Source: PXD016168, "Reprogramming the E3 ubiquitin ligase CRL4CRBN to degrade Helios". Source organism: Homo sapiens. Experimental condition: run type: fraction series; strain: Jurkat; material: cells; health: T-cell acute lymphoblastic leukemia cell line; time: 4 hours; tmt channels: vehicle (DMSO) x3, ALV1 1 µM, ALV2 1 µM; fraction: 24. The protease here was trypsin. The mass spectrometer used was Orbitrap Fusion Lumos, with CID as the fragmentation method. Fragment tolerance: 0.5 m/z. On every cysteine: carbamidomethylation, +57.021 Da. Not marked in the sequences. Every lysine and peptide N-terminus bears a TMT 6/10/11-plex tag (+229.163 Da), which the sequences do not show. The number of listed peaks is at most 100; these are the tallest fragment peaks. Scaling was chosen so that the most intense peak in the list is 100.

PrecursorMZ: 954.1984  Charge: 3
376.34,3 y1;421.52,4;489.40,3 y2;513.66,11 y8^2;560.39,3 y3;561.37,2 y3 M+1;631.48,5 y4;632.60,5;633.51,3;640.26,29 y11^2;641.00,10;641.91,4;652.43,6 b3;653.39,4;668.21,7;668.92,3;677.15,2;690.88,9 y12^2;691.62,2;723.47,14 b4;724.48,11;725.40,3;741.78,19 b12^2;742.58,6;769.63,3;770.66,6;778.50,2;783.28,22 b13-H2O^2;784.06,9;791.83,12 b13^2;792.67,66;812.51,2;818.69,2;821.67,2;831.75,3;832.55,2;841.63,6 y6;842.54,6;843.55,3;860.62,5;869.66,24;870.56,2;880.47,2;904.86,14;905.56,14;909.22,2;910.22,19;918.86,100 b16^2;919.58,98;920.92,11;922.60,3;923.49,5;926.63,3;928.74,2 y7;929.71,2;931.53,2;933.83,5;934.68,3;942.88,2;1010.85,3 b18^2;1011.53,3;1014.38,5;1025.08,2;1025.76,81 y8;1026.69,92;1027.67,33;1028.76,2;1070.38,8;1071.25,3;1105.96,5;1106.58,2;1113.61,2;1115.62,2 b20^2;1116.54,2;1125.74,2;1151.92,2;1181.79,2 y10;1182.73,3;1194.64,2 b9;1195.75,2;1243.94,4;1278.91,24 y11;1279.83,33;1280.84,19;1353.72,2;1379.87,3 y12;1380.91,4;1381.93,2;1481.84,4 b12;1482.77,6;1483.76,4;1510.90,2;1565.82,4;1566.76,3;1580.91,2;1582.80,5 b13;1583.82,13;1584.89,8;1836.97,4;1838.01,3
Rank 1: HWVAPGGPYSAETPGVPSPIAALK [confident]
Theoretical neutral mass: 2859.5689 Da | Matched intensity: 36% | Backbone bonds with an ion: 13 of 23 | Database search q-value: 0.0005 | Protein match: Interferon regulatory factor 2-binding protein 1 (IRF2BP1, Q8IU81) | Taxon: Homo sapiens